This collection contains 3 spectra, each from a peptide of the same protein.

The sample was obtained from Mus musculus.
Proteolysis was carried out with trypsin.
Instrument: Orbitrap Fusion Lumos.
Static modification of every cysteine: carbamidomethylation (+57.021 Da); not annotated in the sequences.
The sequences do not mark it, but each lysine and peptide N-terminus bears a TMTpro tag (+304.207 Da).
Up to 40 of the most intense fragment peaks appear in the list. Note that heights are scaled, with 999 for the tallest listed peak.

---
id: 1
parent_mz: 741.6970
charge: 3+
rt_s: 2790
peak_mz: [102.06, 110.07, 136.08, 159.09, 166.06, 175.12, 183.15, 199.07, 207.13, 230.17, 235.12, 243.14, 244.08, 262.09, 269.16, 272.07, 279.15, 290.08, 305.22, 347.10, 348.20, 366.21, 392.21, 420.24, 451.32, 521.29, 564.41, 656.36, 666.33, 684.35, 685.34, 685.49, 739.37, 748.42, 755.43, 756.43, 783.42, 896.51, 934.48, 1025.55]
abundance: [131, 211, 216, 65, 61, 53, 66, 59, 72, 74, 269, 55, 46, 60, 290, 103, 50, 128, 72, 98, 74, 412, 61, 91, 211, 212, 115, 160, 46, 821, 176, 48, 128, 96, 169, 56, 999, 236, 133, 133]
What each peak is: y2 (269.16), y3 (366.21), b1 (420.24), b2 (521.29), b3 (684.35), b4 (783.42), b5 (896.51), b6 (1025.55), y3-H2O (348.20), a3 (656.36), a4 (755.43), internal PH-CO (207.13), internal PH (235.12), internal IE (243.14), internal EC-CO (262.09), internal EC-H2O (272.07), internal EC (290.08), internal CEG (347.10), E immonium (102.06), H immonium (110.07), Y immonium (136.08), intact tag (305.22)
Interpretation: DTYVIECEGIGMANPHL, probability 0.99

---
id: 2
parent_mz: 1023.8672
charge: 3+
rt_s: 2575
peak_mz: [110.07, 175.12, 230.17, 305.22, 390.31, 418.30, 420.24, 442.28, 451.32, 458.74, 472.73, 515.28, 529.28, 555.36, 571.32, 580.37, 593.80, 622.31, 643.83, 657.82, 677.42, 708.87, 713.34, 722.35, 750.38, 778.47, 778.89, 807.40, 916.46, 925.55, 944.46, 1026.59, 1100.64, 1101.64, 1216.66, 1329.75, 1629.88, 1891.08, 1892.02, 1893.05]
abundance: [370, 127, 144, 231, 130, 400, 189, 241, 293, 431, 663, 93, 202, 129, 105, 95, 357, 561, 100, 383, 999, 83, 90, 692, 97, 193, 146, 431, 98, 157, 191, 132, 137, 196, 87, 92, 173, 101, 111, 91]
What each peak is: y1 (451.32), y2 (580.37), y3 (677.42), y4 (778.47), y5 (925.55), y6 (1026.59), b1 (420.24), b4 (750.38), b5 (807.40), b6 (944.46), b6++ (472.73), b7++ (529.28), b8++ (593.80), b9++ (622.31), b10++ (657.82), b11++ (722.35), b12++ (778.89), b11-H2O++ (713.34), a6 (916.46), H immonium (110.07), intact tag (305.22)
Interpretation: DLCGGHLEGAEIGSTEITFTPEK, probability 0.99

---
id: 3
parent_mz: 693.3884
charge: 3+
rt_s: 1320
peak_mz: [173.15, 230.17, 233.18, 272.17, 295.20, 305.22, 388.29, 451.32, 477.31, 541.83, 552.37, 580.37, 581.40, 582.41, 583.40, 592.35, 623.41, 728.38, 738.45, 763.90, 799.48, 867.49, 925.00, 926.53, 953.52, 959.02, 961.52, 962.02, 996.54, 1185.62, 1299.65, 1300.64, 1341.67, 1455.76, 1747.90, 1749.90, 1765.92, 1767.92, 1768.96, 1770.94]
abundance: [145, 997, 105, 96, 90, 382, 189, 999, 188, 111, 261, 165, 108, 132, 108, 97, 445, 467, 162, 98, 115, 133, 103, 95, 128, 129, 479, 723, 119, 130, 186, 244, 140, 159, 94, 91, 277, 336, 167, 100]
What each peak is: y1 (451.32), y2 (552.37), y3 (623.41), y4 (738.45), y5 (867.49), y6 (996.54), y9 (1341.67), b3++ (477.31), b4++ (541.83), b7 (1455.76), b7++ (728.38), b8++ (763.90), intact tag (305.22)
Interpretation: KSEEEEDATK, probability 0.99

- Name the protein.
  RNA 3'-terminal phosphate cyclase (RtcA, Q9D7H3).

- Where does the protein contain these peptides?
  DLCGGHLEGAEIGSTEITFTPEK (61-83), KSEEEEDATK (340-349), DTYVIECEGIGMANPHL (350-366).

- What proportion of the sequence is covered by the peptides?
  Residue count: 50 covered of 366 total (14%).